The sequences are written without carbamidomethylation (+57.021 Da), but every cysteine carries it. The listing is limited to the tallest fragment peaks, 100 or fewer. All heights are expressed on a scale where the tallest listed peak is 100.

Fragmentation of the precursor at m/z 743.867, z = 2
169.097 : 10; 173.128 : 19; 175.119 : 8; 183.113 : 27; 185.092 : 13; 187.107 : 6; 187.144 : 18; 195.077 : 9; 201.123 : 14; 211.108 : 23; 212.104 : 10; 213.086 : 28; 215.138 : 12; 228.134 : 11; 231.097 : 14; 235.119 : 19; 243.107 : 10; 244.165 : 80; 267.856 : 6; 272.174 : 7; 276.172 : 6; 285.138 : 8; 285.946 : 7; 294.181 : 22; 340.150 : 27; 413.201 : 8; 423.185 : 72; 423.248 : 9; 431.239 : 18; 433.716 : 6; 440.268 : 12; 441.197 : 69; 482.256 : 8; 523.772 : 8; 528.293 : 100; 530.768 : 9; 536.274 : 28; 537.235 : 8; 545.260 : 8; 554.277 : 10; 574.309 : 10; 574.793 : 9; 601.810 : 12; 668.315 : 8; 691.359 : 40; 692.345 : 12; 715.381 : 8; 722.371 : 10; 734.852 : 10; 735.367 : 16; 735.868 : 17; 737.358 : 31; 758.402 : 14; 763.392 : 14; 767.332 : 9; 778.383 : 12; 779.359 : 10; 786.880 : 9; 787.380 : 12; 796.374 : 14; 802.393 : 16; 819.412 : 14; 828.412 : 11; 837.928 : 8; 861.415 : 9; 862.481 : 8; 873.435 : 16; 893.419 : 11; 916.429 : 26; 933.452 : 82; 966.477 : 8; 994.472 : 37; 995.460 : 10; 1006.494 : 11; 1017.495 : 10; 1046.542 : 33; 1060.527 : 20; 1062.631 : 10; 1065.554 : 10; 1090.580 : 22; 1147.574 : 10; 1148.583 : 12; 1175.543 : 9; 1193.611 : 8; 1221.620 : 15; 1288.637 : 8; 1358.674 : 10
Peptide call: [Gln->pyro-Glu]-QVETLNQYPHFK, probability 99%
Modified residues: cyclisation to pyroglutamate on the N-terminus; Elemental formula: C69H99N17O20; Bonds covered: 9 of 11; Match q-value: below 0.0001; Measured neutral mass: 1485.719 Da; Stretches of unproven order: Q1-V2, F11-K12
Peaks accounted for: 528.293 = y4 | 933.452 = y7 | 423.185 = b4-H2O | 441.197 = b4 | 691.359 = y5 | 1046.542 = y8 | 213.086 = int. ET-H2O | 536.274 = b5-H2O | 183.113 = a2 | 340.150 = b3 | 916.429 = y7-NH3 | 211.108 = b2 | 294.181 = y2 | 235.119 = int. PH | 431.239 = y3 | 187.144 = int. TL-CO | 802.393 = y6-NH3 | 796.374 = b7 | 819.412 = y6 | 231.097 = int. ET | 215.138 = int. TL | 1148.583 = y9 13C | 228.134 = int. LN | 1358.674 = y11-NH3 | 779.359 = b7-NH3 | 1147.574 = y9 | 243.107 = int. NQ | 554.277 = b5 | 1175.543 = b10-H2O | 668.315 = b6 | 523.772 = y8++ | 413.201 = a4 | 276.172 = y2-H2O

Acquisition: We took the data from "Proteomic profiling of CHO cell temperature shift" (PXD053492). Sample from Cricetulus griseus. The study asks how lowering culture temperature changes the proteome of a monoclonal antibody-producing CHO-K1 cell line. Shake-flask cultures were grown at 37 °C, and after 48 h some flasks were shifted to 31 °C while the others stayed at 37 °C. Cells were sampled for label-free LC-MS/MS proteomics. Sample conditions: strain: CHO-K1 (monoclonal antibody producing); material: cells; medium: SFM-II; treatment: temperature shift to 31 °C. Digest: trypsin. Note that the data were acquired on Orbitrap Eclipse with HCD fragmentation.